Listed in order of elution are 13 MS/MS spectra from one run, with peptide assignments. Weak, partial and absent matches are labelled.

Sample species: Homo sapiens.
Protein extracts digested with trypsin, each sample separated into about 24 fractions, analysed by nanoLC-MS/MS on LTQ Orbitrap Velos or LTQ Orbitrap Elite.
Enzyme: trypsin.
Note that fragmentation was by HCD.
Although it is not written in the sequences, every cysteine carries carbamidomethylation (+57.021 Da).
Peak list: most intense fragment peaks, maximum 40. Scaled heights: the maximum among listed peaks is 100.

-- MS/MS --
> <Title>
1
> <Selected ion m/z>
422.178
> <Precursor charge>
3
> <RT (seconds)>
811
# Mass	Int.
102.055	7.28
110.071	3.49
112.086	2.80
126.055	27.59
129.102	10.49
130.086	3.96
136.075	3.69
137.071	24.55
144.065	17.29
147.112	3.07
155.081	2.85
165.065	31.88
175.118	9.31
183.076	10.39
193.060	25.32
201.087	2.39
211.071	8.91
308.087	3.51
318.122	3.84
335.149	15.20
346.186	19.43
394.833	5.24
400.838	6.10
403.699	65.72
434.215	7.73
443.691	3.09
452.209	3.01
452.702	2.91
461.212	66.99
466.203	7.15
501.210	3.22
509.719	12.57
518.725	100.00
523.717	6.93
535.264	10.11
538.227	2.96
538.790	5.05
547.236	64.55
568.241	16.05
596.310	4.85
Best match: [+42.0106]-EGDDDRTVCR
Certainty: 99%
Explained intensity: 67% | Cleavages seen: 9 of 9
Fragment ions:
  102.055 imm(E)
  112.086 imm(R-NH3)
  144.065 a_1
  175.118 y_1
  201.087 a_2
  211.071 b_2-H2O
  318.122 y_2-NH3
  335.149 y_2
  346.186 y_5++
  403.699 y_6++
  434.215 y_3
  452.209 y_7-H2O++
  452.702 y_7-NH3++
  461.212 y_7++
  509.719 y_8-H2O++
  518.725 y_8++
  535.264 y_4
  538.227 y_9-H2O++
  547.236 y_9++

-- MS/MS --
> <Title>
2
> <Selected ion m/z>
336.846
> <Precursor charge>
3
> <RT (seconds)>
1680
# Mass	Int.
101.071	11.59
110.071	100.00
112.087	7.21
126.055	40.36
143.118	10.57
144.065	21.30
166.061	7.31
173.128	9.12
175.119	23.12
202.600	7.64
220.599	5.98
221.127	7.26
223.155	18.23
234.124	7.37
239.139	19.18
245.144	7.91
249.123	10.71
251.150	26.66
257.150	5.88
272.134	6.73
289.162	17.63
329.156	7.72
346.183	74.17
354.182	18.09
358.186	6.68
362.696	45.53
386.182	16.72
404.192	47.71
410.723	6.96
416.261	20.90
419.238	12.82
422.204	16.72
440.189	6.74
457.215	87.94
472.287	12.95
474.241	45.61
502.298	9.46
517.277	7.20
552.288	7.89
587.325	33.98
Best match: [+42.0106]-ELHIQGNR
Certainty: 99%
Explained intensity: 76% | Cleavages seen: 7 of 7
Fragment ions:
  101.071 imm(Q)
  110.071 imm(H)
  112.087 imm(R-NH3)
  144.065 a_1
  175.119 y_1
  202.600 b_3-H2O++
  223.155 internal LH-CO
  251.150 internal LH
  257.150 a_2
  272.134 y_2-NH3
  289.162 y_2
  329.156 y_3-NH3
  346.183 y_3
  354.182 y_6-NH3++
  362.696 y_6++
  404.192 b_3-H2O
  410.723 y_7-NH3++
  419.238 y_7++
  422.204 b_3
  457.215 y_4-NH3
  474.241 y_4
  517.277 b_4-H2O
  587.325 y_5

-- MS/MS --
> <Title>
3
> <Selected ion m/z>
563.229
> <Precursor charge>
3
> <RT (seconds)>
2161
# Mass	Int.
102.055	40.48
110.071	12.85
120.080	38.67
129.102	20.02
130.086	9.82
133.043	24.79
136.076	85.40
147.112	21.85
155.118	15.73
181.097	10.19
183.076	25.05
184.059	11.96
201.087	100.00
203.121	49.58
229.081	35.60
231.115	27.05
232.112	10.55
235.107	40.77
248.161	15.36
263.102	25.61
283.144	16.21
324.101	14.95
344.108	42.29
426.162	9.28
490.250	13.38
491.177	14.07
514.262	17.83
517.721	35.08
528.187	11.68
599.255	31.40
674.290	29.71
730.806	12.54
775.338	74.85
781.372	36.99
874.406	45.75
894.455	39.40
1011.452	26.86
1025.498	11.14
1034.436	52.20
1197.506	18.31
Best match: [+42.0106]-GEDFYCVTCHETK
Certainty: 99%
Explained intensity: 74% | Cleavages seen: 10 of 12
Fragment ions:
  102.055 imm(E)
  110.071 imm(H)
  120.080 imm(F)
  129.102 y_1-H2O
  130.086 y_1-NH3
  133.043 imm(C(cam))
  136.076 imm(Y)
  147.112 y_1
  201.087 a_2
  229.081 b_2
  235.107 internal DF-CO
  248.161 y_2
  263.102 internal DF
  324.101 internal YC
  344.108 b_3
  426.162 internal DFY
  491.177 b_4
  514.262 y_4
  517.721 y_8++
  528.187 internal TCHE
  599.255 y_9++
  674.290 y_5
  775.338 y_6
  874.406 y_7
  1034.436 y_8
  1197.506 y_9

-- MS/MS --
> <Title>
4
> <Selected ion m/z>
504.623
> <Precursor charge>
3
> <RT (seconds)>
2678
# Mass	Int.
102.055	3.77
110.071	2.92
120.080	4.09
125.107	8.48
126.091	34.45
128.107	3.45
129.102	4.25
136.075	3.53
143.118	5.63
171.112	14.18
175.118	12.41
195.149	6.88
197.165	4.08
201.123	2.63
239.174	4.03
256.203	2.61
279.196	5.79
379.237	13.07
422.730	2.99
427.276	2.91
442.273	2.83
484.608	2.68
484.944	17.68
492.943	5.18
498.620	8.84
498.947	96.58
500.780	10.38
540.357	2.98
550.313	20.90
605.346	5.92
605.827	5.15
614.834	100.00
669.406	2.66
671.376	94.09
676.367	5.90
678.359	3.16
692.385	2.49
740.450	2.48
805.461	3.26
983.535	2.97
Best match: [+42.0106]-KLEVNEAELLRR
Certainty: 99%
Explained intensity: 75% | Cleavages seen: 7 of 11
Fragment ions:
  102.055 imm(E)
  143.118 a_1
  171.112 b_1
  175.118 y_1
  256.203 a_2
  279.196 y_4++
  379.237 y_6++
  427.276 y_3-NH3
  498.620 p-H2O+++
  498.947 p-NH3+++
  500.780 y_8++
  540.357 y_4-NH3
  550.313 y_9++
  605.827 y_10-H2O++
  614.834 y_10++
  669.406 y_5-NH3
  671.376 y_11++

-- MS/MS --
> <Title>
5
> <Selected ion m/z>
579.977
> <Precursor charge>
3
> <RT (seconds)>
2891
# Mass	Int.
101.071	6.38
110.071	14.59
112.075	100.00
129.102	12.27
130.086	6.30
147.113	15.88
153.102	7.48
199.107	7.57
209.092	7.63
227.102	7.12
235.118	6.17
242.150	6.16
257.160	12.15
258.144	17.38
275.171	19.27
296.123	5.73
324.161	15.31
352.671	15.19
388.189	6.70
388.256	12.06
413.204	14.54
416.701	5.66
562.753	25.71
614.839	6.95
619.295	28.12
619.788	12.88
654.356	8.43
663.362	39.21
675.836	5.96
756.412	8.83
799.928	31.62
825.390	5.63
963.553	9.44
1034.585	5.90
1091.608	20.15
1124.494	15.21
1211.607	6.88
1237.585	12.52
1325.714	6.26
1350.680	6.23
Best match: [+42.0106]-PSSVPHGAGYELLIQK
Certainty: 99%
Explained intensity: 94% | Cleavages seen: 13 of 15
Fragment ions:
  101.071 imm(Q)
  110.071 imm(H)
  112.075 a_1
  129.102 y_1-H2O
  130.086 y_1-NH3
  147.113 y_1
  199.107 a_2
  209.092 b_2-H2O
  227.102 b_2
  235.118 internal PH
  242.150 internal IQ
  257.160 y_2-H2O
  258.144 y_2-NH3
  275.171 y_2
  296.123 b_3-H2O
  324.161 b_6++
  352.671 b_7++
  388.189 b_8++
  388.256 y_3
  413.204 b_4
  416.701 b_9++
  562.753 b_11++
  614.839 y_11++
  619.295 b_12++
  654.356 y_12-H2O++
  663.362 y_12++
  675.836 b_13++
  756.412 y_14++
  799.928 y_15++
  963.553 y_8
  1034.585 y_9
  1091.608 y_10
  1124.494 b_11
  1237.585 b_12
  1325.714 y_12
  1350.680 b_13

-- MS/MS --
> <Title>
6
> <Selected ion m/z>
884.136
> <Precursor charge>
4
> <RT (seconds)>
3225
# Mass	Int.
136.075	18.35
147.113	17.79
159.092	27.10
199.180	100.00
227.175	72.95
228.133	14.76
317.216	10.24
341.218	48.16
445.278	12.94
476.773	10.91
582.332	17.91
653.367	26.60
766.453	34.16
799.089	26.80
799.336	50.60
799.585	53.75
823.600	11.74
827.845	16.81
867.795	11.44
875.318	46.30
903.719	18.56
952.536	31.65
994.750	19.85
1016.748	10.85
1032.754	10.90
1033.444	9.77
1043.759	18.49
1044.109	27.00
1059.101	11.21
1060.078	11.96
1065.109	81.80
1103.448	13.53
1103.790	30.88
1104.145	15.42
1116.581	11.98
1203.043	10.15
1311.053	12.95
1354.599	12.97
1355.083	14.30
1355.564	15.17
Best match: LINPDGSESGCGGWGHMM[+15.9949]GDEGSAYWIAHQAVK
Certainty: 45%
Runners-up: LINPDGSESGCGGWGHM[+15.9949]MGDEGSAYWIAHQAVK (45%)
Fragment ions for the leading candidate:
  136.075 imm(Y)
  147.113 y_1
  159.092 imm(W)
  199.180 a_2
  227.175 b_2
  228.133 internal IN
  317.216 y_3
  341.218 b_3
  445.278 y_4
  476.773 y_8++
  582.332 y_5
  653.367 y_6
  766.453 y_7
  799.089 y_30++++
  799.336 y_30++++ M+1
  799.585 y_30++++ M+2
  952.536 y_8
  1032.754 y_29+++
  1065.109 y_30+++
  1311.053 y_24++
  1354.599 y_25++

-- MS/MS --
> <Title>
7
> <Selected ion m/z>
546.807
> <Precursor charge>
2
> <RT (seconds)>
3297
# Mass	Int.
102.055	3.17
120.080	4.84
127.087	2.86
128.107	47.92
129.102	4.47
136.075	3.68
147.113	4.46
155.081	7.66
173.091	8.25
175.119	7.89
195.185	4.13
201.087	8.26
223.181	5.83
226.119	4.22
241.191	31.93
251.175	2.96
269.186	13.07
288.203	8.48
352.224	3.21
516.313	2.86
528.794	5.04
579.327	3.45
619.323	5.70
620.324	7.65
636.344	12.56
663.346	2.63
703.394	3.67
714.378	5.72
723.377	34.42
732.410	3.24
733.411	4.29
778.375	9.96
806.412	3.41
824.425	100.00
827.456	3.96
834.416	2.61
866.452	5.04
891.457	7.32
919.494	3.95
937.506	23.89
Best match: [+42.0106]-LLTSGYLQR
Certainty: 98%
Explained intensity: 70% | Cleavages seen: 6 of 8
Fragment ions:
  128.107 a_1
  136.075 imm(Y)
  175.119 y_1
  241.191 a_2
  251.175 b_2-H2O
  269.186 b_2
  352.224 b_3-H2O
  579.327 y_4
  619.323 y_5-NH3
  636.344 y_5
  723.377 y_6
  806.412 y_7-H2O
  824.425 y_7
  919.494 y_8-H2O
  937.506 y_8

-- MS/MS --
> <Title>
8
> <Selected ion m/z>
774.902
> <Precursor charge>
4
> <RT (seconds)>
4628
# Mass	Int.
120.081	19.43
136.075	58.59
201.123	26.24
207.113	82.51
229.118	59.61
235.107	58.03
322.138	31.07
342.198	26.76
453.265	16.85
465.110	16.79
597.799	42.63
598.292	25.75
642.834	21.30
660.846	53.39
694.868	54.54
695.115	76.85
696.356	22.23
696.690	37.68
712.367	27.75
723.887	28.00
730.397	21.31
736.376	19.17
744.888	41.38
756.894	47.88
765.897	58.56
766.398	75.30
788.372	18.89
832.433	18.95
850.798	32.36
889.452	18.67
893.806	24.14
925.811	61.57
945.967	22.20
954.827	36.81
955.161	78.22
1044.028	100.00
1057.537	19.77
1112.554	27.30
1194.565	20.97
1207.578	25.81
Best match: AYSPELIVHPVLDSPN[+0.9840]AVHEVEKWLPR
Certainty: 60%
Runners-up: another sequence or form (40%)
Fragment ions:
  136.075 imm(Y)
  207.113 a_2
  235.107 b_2
  322.138 b_3
  696.356 y_18+++
  696.690 y_18+++ M+1
  889.452 y_15++
  954.827 y_25+++
  955.161 y_25+++ M+1

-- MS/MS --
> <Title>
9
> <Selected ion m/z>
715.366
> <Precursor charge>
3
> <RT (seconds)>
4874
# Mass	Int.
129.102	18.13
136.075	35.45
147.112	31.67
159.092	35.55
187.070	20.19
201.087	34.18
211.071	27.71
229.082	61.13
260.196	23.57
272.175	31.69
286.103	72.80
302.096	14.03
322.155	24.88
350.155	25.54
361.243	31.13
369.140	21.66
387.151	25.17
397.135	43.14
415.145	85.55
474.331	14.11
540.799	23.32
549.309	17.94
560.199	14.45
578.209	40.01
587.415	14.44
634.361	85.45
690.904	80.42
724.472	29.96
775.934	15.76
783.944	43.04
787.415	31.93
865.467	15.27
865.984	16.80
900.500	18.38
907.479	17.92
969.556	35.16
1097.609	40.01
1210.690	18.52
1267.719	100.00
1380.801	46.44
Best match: [+42.0106]-ADGEYWLGLQNMHLLTLK
Certainty: 99%
Explained intensity: 84% | Cleavages seen: 15 of 17
Fragment ions:
  129.102 y_1-H2O
  136.075 imm(Y)
  147.112 y_1
  159.092 imm(W)
  187.070 internal GE
  201.087 a_2
  211.071 b_2-H2O
  229.082 b_2
  260.196 y_2
  286.103 b_3
  302.096 internal DGE
  361.243 y_3
  387.151 a_4
  397.135 b_4-H2O
  415.145 b_4
  474.331 y_4
  540.799 y_9-NH3++
  549.309 y_9++
  560.199 b_5-H2O
  578.209 b_5
  587.415 y_5
  634.361 y_11++
  690.904 y_12++
  724.472 y_6
  783.944 y_13++
  969.556 y_8
  1097.609 y_9
  1210.690 y_10
  1267.719 y_11
  1380.801 y_12

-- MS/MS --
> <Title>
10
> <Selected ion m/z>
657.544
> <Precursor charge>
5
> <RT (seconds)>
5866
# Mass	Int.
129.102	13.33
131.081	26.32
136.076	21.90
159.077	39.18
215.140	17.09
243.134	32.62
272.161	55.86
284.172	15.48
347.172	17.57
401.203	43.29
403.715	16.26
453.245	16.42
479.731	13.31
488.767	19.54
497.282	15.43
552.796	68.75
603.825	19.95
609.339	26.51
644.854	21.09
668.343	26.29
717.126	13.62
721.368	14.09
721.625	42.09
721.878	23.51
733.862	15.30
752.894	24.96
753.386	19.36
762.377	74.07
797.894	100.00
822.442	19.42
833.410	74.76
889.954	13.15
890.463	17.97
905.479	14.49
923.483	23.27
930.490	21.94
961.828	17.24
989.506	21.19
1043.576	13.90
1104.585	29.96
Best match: SALEPPDFVHLVAQIAAGMEYLSSHHVVHK with an M+1 precursor
Certainty: 90%
Explained intensity: 61% | Cleavages seen: 14 of 29
Fragment ions:
  129.102 y_1-H2O
  131.081 a_2
  136.076 imm(Y)
  159.077 b_2
  215.140 internal LE-CO
  243.134 internal LE
  272.161 b_3
  284.172 y_2
  401.203 b_4
  603.825 y_10++
  668.343 y_11++
  733.862 y_12++
  752.894 b_14++
  762.377 y_13++
  797.894 y_14++
  833.410 y_15++
  889.954 y_16++
  890.463 y_16++ M+1
  930.490 y_8
  989.506 y_18++
  1043.576 y_9

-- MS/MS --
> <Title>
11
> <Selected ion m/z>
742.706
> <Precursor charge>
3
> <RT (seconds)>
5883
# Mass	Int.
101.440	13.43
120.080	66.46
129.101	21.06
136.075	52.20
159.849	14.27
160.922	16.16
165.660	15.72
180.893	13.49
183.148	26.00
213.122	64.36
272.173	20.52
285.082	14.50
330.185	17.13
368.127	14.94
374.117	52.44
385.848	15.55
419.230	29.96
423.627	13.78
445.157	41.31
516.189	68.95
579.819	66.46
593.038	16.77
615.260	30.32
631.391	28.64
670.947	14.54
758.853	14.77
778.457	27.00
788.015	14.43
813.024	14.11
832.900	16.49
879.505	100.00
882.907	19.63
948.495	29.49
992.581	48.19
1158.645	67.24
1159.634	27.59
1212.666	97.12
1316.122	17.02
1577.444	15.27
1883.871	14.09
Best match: [+42.0106]-DTDAAVGDNIGYITFVLFPR
Certainty: 99%
Explained intensity: 50% | Cleavages seen: 10 of 19
Fragment ions:
  120.080 imm(F)
  136.075 imm(Y)
  272.173 y_2
  374.117 b_3
  445.157 b_4
  516.189 b_5
  615.260 b_6
  631.391 y_5
  778.457 y_6
  879.505 y_7
  992.581 y_8
  1212.666 y_10

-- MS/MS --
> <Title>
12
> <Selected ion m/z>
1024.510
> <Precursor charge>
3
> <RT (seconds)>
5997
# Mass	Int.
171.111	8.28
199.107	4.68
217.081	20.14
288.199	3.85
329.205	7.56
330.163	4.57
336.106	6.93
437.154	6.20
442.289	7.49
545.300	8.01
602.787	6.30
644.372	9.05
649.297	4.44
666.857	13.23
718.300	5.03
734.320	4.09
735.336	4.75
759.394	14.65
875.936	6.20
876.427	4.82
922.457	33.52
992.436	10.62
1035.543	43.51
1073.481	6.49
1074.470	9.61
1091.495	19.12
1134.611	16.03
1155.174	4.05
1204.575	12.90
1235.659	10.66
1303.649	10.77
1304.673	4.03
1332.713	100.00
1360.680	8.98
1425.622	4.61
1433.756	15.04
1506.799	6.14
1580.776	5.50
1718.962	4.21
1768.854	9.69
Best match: SELSGNFEQVIVGMM[+15.9949]TPTVLYDVQELR
Certainty: 75%
Runners-up: SELSGNFEQVIVGM[+15.9949]MTPTVLYDVQELR (25%)
Fragment ions for the leading candidate:
  171.111 internal TP-CO
  199.107 internal TP
  217.081 b_2
  288.199 y_2
  330.163 b_3
  336.106 internal GMM[+15.9949]
  437.154 internal GMM[+15.9949]T
  545.300 y_4
  644.372 y_5
  666.857 y_11++
  718.300 b_7-NH3
  735.336 b_7
  759.394 y_6
  875.936 y_15-H2O++
  876.427 y_15-NH3++
  922.457 y_7
  992.436 b_9
  1035.543 y_8
  1073.481 b_10-H2O
  1074.470 b_10-NH3
  1091.495 b_10
  1134.611 y_9
  1204.575 b_11
  1235.659 y_10
  1303.649 b_12
  1332.713 y_11
  1360.680 b_13
  1433.756 y_12
  1580.776 y_13
  1768.854 y_15

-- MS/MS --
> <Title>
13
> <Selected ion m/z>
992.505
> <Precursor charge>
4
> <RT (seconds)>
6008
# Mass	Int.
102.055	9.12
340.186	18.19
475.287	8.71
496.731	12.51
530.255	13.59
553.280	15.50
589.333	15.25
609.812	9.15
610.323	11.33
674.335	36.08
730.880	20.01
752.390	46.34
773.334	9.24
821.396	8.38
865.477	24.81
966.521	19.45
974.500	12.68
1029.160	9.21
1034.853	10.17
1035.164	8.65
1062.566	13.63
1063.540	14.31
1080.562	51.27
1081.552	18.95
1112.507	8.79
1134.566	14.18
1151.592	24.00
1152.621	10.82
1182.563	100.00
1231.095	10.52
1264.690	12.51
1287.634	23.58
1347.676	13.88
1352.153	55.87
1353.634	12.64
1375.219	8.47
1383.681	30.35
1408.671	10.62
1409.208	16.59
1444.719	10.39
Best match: NEPCHIIQILEIMSAVRDEDPLELANTLYNNTIK
Certainty: 90%
Explained intensity: 74% | Cleavages seen: 16 of 33
Fragment ions:
  102.055 imm(E)
  340.186 internal PLE
  475.287 y_4
  496.731 b_8++
  553.280 b_9++
  589.333 y_5
  609.812 b_10++
  674.335 b_11++
  730.880 b_12++
  752.390 y_6
  865.477 y_7
  966.521 y_8
  1034.853 b_27+++
  1062.566 y_9-H2O
  1063.540 y_9-NH3
  1080.562 y_9
  1134.566 y_10-NH3
  1151.592 y_10
  1182.563 b_20++
  1231.095 b_21++
  1264.690 y_11
  1287.634 b_22++
  1347.676 b_11
  1352.153 b_23++